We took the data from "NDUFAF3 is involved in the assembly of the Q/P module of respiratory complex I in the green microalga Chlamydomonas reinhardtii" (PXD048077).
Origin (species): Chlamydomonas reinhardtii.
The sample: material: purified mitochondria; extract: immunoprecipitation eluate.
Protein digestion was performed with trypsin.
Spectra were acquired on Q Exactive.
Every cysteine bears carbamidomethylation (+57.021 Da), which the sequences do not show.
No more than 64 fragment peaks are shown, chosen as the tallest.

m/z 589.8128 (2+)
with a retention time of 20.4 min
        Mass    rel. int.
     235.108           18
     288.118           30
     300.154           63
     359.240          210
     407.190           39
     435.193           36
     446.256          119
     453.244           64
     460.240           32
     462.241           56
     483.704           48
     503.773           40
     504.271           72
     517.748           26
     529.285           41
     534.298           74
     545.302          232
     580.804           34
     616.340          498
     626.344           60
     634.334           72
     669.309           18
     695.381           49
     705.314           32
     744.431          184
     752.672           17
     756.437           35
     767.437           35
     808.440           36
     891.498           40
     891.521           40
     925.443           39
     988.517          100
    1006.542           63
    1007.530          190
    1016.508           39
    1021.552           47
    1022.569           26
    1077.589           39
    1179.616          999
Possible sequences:
1) TADFKAADLAR [99%]
Chemical formula: C51H83N15O17 | Calculated mass: 1177.6091 Da | Precursor error: +1.6 ppm | Share of listed intensity explained: 44% | Bond coverage: 7 of 10 | Order not shown by the fragments: A7-D8, L9-R11
Identified fragments: y6+ 616.340, y5+ 545.302, y3+ 359.240, y7+ 744.431, y8++ 446.256, y9-H2O+ 988.517, internal-ADL 300.154, y9+ 1006.542, y9++ 503.773, y8+ 891.498, a4+ 407.190, y10+ 1077.589, b4+ 435.193, prec-H2O++ 580.804, b3+ 288.118